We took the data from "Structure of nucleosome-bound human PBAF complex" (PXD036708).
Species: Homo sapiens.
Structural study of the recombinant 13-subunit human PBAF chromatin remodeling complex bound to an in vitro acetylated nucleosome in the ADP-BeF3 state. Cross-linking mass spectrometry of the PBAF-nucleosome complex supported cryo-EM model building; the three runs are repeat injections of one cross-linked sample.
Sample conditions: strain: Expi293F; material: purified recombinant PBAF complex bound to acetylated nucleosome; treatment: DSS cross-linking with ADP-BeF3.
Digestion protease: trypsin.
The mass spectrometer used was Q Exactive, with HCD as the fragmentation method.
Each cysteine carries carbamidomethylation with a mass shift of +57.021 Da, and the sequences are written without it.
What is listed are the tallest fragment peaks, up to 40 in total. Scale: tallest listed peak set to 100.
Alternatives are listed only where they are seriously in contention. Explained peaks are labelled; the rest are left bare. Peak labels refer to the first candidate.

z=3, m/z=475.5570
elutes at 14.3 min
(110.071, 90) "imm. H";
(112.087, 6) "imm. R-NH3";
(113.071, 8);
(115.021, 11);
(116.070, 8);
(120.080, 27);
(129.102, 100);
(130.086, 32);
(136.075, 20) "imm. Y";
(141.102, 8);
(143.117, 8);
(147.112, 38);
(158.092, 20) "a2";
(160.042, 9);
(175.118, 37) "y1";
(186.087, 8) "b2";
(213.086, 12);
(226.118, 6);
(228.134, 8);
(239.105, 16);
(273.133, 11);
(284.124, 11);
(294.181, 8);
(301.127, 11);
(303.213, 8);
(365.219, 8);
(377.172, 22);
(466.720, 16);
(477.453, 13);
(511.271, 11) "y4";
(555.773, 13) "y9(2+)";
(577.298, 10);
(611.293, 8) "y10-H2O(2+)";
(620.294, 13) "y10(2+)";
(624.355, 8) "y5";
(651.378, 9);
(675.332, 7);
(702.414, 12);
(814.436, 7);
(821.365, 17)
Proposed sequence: NAEN(+0.98)AYHIHQAR
Assignment confidence: 65%
Close rivals: -
Neutral mass: 1423.649 Da